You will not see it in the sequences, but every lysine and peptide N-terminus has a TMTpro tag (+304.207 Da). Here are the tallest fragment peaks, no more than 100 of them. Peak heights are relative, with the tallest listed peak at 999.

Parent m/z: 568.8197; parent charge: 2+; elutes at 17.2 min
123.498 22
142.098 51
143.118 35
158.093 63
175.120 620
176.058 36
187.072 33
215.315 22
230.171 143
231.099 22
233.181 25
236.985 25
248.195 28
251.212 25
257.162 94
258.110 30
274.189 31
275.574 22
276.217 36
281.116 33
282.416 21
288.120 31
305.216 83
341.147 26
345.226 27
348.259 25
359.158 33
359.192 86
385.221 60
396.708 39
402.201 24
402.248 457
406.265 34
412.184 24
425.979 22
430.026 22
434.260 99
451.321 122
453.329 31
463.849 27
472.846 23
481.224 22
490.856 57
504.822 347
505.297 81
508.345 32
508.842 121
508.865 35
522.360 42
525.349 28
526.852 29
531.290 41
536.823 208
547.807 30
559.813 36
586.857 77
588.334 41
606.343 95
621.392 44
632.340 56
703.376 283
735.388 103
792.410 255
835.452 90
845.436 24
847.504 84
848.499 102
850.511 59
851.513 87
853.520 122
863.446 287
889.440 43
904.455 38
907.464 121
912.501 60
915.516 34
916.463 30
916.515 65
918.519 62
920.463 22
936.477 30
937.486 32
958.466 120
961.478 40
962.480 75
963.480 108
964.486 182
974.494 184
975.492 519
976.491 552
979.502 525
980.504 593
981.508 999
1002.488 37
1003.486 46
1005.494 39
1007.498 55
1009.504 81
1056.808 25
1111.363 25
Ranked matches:
- EATEGAVR (99%)
PTMs: only the fixed ones
Chemical formula: C41[13C]7H82N12[15N]2O17
Calculated mass: 1135.6158 Da
Explained intensity: 29%
Cleavages seen: 7 of 7
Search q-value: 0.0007
Source protein: Trafficking protein particle complex 8 (Trappc8, A0A286YCX6)
Residues: 1223-1230
Taxon: Mus musculus
Measured neutral mass: 1135.625 Da
Order taken from the database: none
Assigned peaks:
y1-17	158.093
y1	175.120
y2-17	257.162
int EGA	258.110
y2	274.189
int TEG	288.120
tag ion	305.216
y3	345.226
int ATEG	359.158
y4-17	385.221
y4	402.248
a1	406.265
b1	434.260
b2	505.297
y5	531.290
parent-18^2	559.813
b3-18	588.334
b3	606.343
y6	632.340
y7	703.376
b4	735.388
b5	792.410
a6	835.452
b6-18	845.436
b6	863.446

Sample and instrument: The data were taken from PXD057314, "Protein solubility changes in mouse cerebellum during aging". The specimen is from Mus musculus. Experimental condition: run type: fraction series; material: cerebellum; fraction: 20. Digestion: trypsin. Instrument = Orbitrap Exploris 480; fragmentation = HCD.